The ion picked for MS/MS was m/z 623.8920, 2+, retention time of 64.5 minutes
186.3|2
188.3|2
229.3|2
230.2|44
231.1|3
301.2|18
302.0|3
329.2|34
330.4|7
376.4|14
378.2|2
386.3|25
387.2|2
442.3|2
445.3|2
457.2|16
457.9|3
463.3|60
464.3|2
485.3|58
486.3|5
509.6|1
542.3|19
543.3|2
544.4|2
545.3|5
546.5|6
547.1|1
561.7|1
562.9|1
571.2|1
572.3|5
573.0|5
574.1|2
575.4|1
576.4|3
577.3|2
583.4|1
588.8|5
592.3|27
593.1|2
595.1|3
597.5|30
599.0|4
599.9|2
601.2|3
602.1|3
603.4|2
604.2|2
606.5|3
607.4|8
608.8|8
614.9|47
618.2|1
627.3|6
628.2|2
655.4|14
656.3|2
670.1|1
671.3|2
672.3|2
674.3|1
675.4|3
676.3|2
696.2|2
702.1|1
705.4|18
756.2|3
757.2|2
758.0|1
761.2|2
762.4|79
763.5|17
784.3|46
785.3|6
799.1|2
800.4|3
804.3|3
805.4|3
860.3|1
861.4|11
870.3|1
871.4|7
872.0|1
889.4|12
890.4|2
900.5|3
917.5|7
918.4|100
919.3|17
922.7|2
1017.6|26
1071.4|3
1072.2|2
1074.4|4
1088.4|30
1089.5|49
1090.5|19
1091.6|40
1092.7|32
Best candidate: [TMT6plex]-VGVGLESK[TMT6plex], probability 0.99
Modified residues: a TMT 6/10/11-plex tag on the N-terminus and a TMT 6/10/11-plex tag on K8
Chemical formula: C50[13C]8H101N11[15N]2O16
Theoretical neutral mass: 1245.7698 Da
Mass error: -0.3 ppm
Cleavages seen: 7 of 7
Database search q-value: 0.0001
Protein match: Tripartite motif-containing protein 46 (Trim46, Q7TNM2)
Location: 607-614
Observed mass: 1245.769 Da
Order not shown by the fragments: none
Peaks accounted for:
918.4: y7
762.4: y5
463.3: y2
485.3: b3
614.9: precursor-H2O²⁺
784.3: b6
329.2: b1
592.3: y3
386.3: b2
542.3: b4
301.2: a1
705.4: y4
763.5: y5 M+1
919.3: y7 M+1
457.2: a3
655.4: b5
376.4: y1
861.4: y6
871.4: b7
785.3: b6 M+1
486.3: b3 M+1
900.5: y7-H2O
464.3: y2 M+1
656.3: b5 M+1
543.3: b4 M+1
387.2: b2 M+1
593.1: y3 M+1

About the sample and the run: The sample was prepared from Mus musculus. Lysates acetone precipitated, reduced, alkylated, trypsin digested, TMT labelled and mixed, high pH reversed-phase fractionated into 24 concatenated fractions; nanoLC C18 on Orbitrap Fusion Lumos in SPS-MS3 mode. Proteins were proteolysed with trypsin. Peptides were fragmented with CID. Low-resolution MS/MS; allow 0.5 m/z on fragment masses.